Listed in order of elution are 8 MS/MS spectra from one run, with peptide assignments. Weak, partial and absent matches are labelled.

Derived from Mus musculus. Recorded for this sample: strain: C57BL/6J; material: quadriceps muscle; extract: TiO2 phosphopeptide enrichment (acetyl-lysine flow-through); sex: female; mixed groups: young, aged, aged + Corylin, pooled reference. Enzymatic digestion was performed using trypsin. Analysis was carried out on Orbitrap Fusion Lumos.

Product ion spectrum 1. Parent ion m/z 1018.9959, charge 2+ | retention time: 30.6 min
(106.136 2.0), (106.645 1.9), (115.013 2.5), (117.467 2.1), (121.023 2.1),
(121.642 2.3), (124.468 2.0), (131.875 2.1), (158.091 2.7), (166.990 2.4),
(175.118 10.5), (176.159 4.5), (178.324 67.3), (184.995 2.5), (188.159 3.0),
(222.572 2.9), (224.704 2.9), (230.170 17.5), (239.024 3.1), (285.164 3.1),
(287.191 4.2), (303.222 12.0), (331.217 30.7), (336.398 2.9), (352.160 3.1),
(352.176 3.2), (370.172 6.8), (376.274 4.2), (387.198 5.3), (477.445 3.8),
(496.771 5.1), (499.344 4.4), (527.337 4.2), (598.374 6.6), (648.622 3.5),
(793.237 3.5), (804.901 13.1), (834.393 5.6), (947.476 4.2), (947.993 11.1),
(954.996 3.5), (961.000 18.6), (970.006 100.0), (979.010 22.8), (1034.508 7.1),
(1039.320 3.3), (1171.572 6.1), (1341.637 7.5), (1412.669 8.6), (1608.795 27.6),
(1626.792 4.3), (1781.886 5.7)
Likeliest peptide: (+229.16)-TPVAS(+79.97)THSISSATTPDR (low) / (+229.16)-TPVAST(+79.97)HSISSATTPDR (very low)
The site of the modification is ambiguous.
From protein: MAP/microtubule affinity-regulating kinase 3 (Mark3, Q03141) | Position in protein: 536-552
Identified fragments (first sequence): {"y1-NH3+": 158.091, "y1+": 175.118, "tag ion": 230.170, "a1+": 303.222, "b1+": 331.217, "y3-NH3+": 370.172, "y3+": 387.198, "b8-H3PO4++": 496.771, "a3+": 499.344, "b3+": 527.337, "b4+": 598.374, "y16-H3PO4++": 804.901, "y8+": 834.393, "y9+": 947.476, "precursor-H3PO4++": 970.006, "y10+": 1034.508, "y11+": 1171.572, "y13-H3PO4+": 1341.637, "y14-H3PO4+": 1412.669, "y16-H3PO4+": 1608.795}

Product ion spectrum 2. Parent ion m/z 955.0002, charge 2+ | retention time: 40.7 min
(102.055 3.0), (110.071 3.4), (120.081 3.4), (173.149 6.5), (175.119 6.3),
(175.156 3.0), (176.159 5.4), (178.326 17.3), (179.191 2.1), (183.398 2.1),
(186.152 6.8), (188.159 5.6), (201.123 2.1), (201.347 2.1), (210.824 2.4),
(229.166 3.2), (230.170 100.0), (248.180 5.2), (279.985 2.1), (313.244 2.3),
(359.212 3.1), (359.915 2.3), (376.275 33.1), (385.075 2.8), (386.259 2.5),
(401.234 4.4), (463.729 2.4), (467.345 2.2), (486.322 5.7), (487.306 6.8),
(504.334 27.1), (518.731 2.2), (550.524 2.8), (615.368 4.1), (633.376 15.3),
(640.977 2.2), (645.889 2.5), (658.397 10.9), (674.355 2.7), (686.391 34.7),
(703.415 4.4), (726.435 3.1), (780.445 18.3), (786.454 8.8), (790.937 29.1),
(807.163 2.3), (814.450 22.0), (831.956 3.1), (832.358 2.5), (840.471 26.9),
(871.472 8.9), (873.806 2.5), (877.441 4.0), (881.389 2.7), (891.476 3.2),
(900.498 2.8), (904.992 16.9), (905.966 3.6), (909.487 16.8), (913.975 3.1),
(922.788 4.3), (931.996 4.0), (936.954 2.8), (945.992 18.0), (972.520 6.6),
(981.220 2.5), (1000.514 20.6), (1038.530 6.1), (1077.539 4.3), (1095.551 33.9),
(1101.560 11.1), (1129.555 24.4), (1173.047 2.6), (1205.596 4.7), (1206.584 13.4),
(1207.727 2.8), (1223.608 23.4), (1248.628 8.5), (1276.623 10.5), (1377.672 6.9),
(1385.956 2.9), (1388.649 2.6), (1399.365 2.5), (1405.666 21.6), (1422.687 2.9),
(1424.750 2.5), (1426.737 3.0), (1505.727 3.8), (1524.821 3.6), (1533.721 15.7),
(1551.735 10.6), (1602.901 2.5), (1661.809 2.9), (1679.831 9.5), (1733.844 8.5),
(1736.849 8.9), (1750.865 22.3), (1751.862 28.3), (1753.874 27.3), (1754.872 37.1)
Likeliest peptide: (+229.16)-EVK(+100.02)QGEEFEQK(+229.16) (high)
Intensity explained: 58% | From protein: Adenylate kinase isoenzyme 1 (Ak1, Q9R0Y5) | Position in protein: 98-108 | Order not shown by the fragments: V2-K3
Identified fragments: {"imm(E)": 102.055, "imm(F)": 120.081, "tag ion": 230.170, "b1+": 359.212, "y1+": 376.275, "y2-H2O+": 486.322, "y2-NH3+": 487.306, "y2+": 504.334, "y3-H2O+": 615.368, "y3+": 633.376, "a3+": 658.397, "b3+": 686.391, "y4+": 780.445, "a4+": 786.454, "b4+": 814.450, "b5+": 871.472, "y5-H2O+": 891.476, "y5+": 909.487, "precursor-H2O++": 945.992, "a6+": 972.520, "b6+": 1000.514, "y6+": 1038.530, "y7-H2O+": 1077.539, "y7+": 1095.551, "a7+": 1101.560, "b7+": 1129.555, "y8-H2O+": 1205.596, "y8-NH3+": 1206.584, "y8+": 1223.608, "a8+": 1248.628, "b8+": 1276.623, "a9+": 1377.672, "b9-NH3+": 1388.649, "b9+": 1405.666, "a10+": 1505.727, "b10+": 1533.721}

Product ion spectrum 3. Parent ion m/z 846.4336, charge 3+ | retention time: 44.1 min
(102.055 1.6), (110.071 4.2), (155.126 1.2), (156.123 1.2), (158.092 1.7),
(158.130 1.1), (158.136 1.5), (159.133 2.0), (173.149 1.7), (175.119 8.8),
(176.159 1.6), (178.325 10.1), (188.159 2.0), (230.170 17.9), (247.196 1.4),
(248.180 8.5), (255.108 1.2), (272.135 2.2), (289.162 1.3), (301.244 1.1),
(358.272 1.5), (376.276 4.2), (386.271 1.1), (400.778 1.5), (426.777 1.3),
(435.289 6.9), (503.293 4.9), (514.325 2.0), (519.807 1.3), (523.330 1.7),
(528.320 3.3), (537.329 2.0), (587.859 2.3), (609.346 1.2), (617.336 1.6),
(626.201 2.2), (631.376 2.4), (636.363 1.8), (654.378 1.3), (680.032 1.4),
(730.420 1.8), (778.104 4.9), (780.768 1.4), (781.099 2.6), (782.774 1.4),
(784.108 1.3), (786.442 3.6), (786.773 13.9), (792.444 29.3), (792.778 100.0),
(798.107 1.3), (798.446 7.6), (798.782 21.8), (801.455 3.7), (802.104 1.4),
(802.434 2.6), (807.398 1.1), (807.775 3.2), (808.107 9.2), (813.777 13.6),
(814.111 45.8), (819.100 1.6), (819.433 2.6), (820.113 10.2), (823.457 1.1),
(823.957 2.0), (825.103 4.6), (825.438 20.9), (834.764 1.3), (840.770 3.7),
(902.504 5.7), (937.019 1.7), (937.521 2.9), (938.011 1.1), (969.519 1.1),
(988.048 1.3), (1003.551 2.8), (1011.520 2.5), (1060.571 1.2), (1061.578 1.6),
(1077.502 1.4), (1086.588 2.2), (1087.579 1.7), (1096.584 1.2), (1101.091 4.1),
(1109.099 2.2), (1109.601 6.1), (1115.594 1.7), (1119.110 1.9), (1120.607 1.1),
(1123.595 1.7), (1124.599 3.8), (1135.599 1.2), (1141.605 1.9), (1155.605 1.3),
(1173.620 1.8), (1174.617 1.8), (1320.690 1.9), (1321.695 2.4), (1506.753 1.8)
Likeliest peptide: (+229.16)-RK(+229.16)GS(+79.97)GQ(+0.98)FSM(+15.99)TTALNTLNR (moderate) / (+229.16)-RK(+229.16)GS(+79.97)GQFSM(+15.99)TTALNTLNR via the M+1 peak (very low)
Either deamidation, or the instrument picked a heavier isotope.
From protein: E3 ubiquitin-protein ligase SH3RF2 (Sh3rf2, Q8BZT2) | Position in protein: 295-312
Identified fragments (first sequence): {"y1-NH3+": 158.092, "y1+": 175.119, "tag ion": 230.170, "y2-NH3+": 272.135, "y2+": 289.162, "a1+": 358.272, "b1+": 386.271, "b3++": 400.778, "b4-H3PO4++": 435.289, "y4+": 503.293, "b6-H3PO4++": 528.320, "y5+": 617.336, "y6+": 730.420, "y7+": 801.455, "precursor-H3PO4+++": 813.777, "precursor-CH4SO+++": 825.103, "y8+": 902.504, "y9+": 1003.551, "y10-CH4SO+": 1086.588, "b6-H2O+": 1135.599, "y11-CH4SO+": 1173.620, "y11-CH4SO+ isotope": 1174.617, "y12-CH4SO+": 1320.690, "y12-CH4SO+ isotope": 1321.695, "y14-CH4SO+": 1506.753}

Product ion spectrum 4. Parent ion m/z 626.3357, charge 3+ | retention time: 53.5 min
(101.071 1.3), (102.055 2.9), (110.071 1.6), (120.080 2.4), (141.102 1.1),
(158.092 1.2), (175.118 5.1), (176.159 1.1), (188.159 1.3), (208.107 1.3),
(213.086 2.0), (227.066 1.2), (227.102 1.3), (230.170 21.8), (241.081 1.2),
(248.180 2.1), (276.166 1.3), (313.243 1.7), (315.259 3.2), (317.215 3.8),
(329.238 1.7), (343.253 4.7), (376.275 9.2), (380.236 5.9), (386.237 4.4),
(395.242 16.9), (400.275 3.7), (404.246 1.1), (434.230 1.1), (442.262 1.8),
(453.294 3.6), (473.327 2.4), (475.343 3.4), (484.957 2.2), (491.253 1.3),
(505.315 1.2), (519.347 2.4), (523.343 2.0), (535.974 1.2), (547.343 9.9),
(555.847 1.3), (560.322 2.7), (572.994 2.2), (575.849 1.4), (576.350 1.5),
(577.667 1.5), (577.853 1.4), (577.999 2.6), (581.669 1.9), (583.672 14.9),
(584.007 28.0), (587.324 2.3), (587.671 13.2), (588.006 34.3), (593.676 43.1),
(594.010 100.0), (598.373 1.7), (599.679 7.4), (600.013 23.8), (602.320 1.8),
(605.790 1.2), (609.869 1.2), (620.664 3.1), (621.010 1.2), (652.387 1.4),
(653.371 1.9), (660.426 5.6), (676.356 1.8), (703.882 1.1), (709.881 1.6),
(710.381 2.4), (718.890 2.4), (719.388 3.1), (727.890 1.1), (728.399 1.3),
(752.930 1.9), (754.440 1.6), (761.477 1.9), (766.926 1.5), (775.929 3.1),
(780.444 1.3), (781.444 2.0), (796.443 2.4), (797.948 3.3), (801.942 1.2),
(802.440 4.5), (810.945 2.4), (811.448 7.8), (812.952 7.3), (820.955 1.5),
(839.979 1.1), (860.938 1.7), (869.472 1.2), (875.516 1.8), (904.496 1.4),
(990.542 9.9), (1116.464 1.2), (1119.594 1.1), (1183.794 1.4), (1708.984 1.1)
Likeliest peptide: (+229.16)-LGFITNN(+0.98)S(+79.97)SK(+229.16)TR (high)
Intensity explained: 29% | From protein: Glycerol-3-phosphate phosphatase (Pgp, Q8CHP8) | Position in protein: 63-74 | Order not shown by the fragments: S8-S9
Identified fragments: {"imm(F)": 120.080, "y1-NH3+": 158.092, "y1+": 175.118, "tag ion": 230.170, "y2+": 276.166, "a1+": 315.259, "y3++": 317.215, "b1+": 343.253, "y5-H3PO4++": 395.242, "b2+": 400.275, "a3+": 519.347, "b3+": 547.343, "precursor-H3PO4+++": 593.676, "precursor-NH3+++": 620.664, "b4+": 660.426, "y11-H3PO4++": 718.890, "y11-H3PO4++ isotope": 719.388, "b5+": 761.477, "b6+": 875.516, "y6-H3PO4+": 904.496, "b7+": 990.542, "y8-H3PO4+": 1119.594}

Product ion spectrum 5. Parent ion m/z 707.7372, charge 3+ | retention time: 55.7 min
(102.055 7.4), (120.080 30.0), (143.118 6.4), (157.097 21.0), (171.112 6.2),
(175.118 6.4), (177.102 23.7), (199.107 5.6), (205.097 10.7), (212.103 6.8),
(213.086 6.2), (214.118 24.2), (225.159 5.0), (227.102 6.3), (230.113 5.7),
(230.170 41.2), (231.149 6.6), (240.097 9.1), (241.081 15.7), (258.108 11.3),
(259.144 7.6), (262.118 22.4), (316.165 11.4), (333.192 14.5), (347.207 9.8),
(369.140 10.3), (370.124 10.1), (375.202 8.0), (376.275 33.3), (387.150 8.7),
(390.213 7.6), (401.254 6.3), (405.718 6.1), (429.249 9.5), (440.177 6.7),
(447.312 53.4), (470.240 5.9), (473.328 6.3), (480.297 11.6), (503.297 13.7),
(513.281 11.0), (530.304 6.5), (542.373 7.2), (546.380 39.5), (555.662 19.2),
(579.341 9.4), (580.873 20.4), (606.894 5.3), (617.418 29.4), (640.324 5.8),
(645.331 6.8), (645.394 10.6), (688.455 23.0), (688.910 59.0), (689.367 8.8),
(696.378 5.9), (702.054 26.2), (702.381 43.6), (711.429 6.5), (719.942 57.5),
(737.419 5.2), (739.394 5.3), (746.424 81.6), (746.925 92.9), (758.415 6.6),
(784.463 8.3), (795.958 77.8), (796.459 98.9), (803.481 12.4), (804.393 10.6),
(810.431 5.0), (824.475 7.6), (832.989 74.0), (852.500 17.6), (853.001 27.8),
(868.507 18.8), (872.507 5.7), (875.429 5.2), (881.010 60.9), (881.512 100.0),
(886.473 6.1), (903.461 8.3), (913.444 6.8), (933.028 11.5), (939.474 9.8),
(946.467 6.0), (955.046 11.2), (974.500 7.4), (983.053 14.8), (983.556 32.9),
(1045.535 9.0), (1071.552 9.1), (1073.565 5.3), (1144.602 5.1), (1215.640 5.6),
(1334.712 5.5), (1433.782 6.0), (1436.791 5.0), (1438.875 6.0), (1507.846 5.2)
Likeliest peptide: GVGFGLVDSEK(+229.16)DAAVAK(+229.16) (very high)
Intensity explained: 61% | From protein: Calsequestrin-1 (Casq1, O09165) | Position in protein: 103-119 | Order not shown by the fragments: G1-V2
Identified fragments: {"imm(E)": 102.055, "imm(F)": 120.080, "b2+": 157.097, "b3+": 214.118, "tag ion": 230.170, "int DAA": 258.108, "int GFG": 262.118, "int GFGL": 375.202, "y1+": 376.275, "y2+": 447.312, "b6-H2O+": 513.281, "y3+": 546.380, "y7++": 580.873, "y4+": 617.418, "y8++": 645.394, "y5+": 688.455, "y9++": 688.910, "int DSEK(+229.16)": 689.367, "precursor-NH3+++": 702.054, "y10-H2O++": 737.419, "y10++": 746.424, "y10++ isotope": 746.925, "y11++": 795.958, "y11++ isotope": 796.459, "y6+": 803.481, "y12++": 852.500, "y12++ isotope": 853.001, "y13++": 881.010, "y13++ isotope": 881.512, "y15++": 983.053, "y15++ isotope": 983.556}

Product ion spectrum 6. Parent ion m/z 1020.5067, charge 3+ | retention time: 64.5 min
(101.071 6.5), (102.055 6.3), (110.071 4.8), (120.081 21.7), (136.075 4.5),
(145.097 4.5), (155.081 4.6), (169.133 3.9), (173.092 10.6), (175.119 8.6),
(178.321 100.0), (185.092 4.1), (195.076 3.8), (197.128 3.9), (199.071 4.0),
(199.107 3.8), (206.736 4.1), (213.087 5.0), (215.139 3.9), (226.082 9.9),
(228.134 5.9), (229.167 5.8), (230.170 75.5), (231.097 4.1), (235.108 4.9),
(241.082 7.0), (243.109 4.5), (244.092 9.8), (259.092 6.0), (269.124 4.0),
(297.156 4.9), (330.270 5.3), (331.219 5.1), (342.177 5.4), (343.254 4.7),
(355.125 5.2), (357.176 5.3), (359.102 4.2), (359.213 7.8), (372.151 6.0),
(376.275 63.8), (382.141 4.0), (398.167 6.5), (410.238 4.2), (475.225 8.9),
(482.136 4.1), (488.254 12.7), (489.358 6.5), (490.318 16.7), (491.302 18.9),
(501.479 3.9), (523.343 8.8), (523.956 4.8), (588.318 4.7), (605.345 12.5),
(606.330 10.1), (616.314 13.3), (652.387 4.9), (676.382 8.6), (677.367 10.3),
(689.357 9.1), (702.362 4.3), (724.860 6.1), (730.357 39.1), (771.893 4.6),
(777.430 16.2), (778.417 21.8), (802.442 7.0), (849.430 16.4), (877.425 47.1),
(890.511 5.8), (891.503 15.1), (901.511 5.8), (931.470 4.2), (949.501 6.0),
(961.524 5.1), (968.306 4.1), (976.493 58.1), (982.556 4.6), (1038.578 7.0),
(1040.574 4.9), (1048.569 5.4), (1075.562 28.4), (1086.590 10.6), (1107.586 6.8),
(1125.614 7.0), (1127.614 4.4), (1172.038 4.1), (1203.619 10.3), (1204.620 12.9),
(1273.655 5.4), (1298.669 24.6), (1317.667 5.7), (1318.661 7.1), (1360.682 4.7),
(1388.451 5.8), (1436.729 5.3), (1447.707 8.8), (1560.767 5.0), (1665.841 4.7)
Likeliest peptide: (+229.16)-EEQNFVVQNEINNM(+15.99)SFLTADN(+0.98)K(+229.16) (low) / (+229.16)-EEQNFVVQN(+0.98)EINNM(+15.99)SFLTADNK(+229.16) (very low) / (+229.16)-EEQNFVVQ(+0.98)NEINNM(+15.99)SFLTADNK(+229.16) (very low) / (+229.16)-EEQNFVVQNEINNM(+15.99)SFLTADNK(+229.16) via the M+1 peak (very low)
Identified fragments (first sequence): {"imm(Q)": 101.071, "imm(E)": 102.055, "imm(F)": 120.081, "tag ion": 230.170, "a1+": 331.219, "int VQN": 342.177, "int NEI": 357.176, "b1+": 359.213, "int EQN": 372.151, "y1+": 376.275, "int M(+15.99)SF": 382.141, "b2+": 488.254, "y2+": 491.302, "a3+": 588.318, "y3+": 606.330, "b3+": 616.314, "y4+": 677.367, "a4+": 702.362, "b4+": 730.357, "y5+": 778.417, "a5+": 849.430, "b5+": 877.425, "y6+": 891.503, "b6+": 976.493, "b7+": 1075.562, "y8-H2O+": 1107.586, "b8+": 1203.619, "b8+ isotope": 1204.620, "b9+": 1317.667, "b9+ isotope": 1318.661, "y11-CH4SO+": 1436.729}

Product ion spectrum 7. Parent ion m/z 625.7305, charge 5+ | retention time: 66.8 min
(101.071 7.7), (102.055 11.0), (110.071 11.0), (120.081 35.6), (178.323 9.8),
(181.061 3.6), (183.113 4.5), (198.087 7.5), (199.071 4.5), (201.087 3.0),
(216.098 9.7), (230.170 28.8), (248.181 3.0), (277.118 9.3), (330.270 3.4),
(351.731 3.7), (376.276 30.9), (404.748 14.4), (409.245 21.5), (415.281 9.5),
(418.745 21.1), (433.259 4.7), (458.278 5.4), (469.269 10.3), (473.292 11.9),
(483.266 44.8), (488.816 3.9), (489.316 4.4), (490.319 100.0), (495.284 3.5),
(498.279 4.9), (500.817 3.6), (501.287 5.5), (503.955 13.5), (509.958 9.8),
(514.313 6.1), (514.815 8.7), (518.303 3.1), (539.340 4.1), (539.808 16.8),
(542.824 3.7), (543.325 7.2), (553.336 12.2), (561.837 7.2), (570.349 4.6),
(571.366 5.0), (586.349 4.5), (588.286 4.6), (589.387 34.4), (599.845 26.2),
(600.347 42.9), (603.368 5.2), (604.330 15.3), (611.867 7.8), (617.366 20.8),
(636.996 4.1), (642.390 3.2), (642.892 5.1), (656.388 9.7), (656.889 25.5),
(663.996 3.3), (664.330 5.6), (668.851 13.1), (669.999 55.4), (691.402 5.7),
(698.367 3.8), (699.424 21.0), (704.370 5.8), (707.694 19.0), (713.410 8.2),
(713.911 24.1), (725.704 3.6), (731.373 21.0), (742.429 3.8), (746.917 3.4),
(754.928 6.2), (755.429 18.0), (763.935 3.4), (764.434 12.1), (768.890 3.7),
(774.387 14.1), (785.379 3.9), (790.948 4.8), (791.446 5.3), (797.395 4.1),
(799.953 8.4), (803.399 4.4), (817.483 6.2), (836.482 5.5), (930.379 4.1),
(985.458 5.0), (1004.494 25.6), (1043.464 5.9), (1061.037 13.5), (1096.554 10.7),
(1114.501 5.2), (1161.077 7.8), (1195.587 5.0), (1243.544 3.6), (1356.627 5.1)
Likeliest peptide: (+229.16)-K(+100.02)IQHELEEAEERADIAESQVNK(+229.16) (low) / (+229.16)-K(+100.02)LQHELEEAEERADIAESQVNK(+229.16) (low)
These differ only by I and L, which have the same mass.
Identified fragments (first sequence): {"imm(Q)": 101.071, "imm(E)": 102.055, "imm(H)": 110.071, "int SQ-H2O": 198.087, "int EA": 201.087, "int SQ": 216.098, "tag ion": 230.170, "y1+": 376.276, "b4++": 418.745, "b1+": 458.278, "y2-NH3+": 473.292, "b5++": 483.266, "y2+": 490.319, "b6++": 539.808, "b2+": 571.366, "y3+": 589.387, "b7++": 604.330, "b8++": 668.851, "b14+++": 669.999, "b3+": 699.424, "b9++": 704.370, "b15+++": 707.694, "b16+++": 731.373, "b10++": 768.890, "b17+++": 774.387, "b18+++": 803.399, "b4+": 836.482, "b14++": 1004.494, "b15++": 1061.037, "b16++": 1096.554, "b17++": 1161.077, "b18-H2O++": 1195.587}

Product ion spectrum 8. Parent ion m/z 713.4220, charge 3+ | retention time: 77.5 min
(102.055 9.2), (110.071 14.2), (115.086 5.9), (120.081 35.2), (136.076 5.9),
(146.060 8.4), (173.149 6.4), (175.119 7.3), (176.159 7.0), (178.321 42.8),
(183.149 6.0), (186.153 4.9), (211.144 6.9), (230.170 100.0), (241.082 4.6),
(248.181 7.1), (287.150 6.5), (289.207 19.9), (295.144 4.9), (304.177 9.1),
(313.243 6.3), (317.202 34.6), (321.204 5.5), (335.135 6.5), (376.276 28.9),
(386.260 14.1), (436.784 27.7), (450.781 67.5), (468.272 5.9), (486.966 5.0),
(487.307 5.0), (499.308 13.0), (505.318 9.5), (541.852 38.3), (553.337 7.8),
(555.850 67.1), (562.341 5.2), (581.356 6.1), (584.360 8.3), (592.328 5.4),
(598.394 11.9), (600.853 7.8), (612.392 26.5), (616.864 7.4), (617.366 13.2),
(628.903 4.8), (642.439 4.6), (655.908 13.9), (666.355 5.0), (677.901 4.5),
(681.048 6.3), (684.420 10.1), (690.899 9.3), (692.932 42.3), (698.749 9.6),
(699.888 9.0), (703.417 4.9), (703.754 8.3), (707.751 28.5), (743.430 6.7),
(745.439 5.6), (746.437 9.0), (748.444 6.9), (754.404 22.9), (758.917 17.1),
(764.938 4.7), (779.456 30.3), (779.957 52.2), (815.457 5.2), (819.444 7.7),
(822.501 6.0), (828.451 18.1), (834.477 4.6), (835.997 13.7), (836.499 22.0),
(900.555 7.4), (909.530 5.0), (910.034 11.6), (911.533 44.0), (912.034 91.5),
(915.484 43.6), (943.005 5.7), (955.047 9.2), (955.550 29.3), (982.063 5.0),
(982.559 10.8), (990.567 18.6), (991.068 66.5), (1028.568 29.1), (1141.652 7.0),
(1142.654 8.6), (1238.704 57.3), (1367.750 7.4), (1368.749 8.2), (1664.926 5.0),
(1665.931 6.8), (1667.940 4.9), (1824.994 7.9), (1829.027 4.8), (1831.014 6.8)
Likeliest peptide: (+229.16)-SPK(+229.16)EPLISGWLFFR via the M+3 peak (very high)
Intensity explained: 27% | From protein: Sarcoplasmic/endoplasmic reticulum calcium ATPase 1 (Atp2a1, Q8R429) | Position in protein: 823-836 | Order not shown by the fragments: P2-K3, W10-F13
Identified fragments: {"imm(E)": 102.055, "imm(F)": 120.081, "y1+": 175.119, "tag ion": 230.170, "a1+": 289.207, "y2-H2O+": 304.177, "b1+": 317.202, "b3++": 386.260, "b4++": 450.781, "b5++": 499.308, "b6++": 555.850, "b7++": 612.392, "b8++": 655.908, "b9++": 684.420, "b4+": 900.555, "y13++": 910.034}